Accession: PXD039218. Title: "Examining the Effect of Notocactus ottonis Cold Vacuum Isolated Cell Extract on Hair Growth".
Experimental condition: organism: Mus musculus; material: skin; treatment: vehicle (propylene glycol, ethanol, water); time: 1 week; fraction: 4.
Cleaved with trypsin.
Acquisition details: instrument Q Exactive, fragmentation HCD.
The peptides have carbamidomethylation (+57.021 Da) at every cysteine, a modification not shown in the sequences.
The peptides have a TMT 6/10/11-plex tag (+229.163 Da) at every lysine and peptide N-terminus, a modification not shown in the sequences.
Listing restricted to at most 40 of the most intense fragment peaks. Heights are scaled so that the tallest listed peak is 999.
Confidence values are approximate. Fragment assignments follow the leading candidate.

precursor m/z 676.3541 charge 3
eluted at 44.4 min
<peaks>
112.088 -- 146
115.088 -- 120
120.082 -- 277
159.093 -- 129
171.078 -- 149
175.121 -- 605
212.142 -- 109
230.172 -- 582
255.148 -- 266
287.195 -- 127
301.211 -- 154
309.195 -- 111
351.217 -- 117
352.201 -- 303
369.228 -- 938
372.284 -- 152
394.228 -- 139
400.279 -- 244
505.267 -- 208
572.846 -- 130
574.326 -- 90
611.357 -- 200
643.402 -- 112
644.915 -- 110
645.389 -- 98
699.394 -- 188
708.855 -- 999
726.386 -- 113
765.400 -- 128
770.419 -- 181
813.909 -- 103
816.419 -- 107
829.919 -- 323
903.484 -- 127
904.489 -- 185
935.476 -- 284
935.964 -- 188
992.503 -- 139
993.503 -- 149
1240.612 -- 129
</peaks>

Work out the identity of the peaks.
y1 at 175.121 | y3 at 369.228 | y5 at 611.357 | y6 at 726.386 | y11 at 1240.612 | b1 at 301.211 | b3 at 574.326 | b5^2 at 394.228 | b11^2 at 708.855 | b12^2 at 765.400 | b13^2 at 829.919 | y2-NH3 at 255.148 | y3-H2O at 351.217 | y3-NH3 at 352.201 | b5-NH3 at 770.419 | imm(R-NH3) at 112.088 | imm(W) at 159.093 | cleaved tag at 230.172

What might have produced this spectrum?
AWSGRPASCVDLEPPR
Reliability: 0.99

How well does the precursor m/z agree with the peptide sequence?
Calc. m/z 676.3492, error +7.3 ppm.

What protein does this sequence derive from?
Sushi-repeat-containing protein SRPX (Srpx, Q9R0M3, Mus musculus), residues 166 to 181.

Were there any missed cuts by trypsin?
Zero missed sites.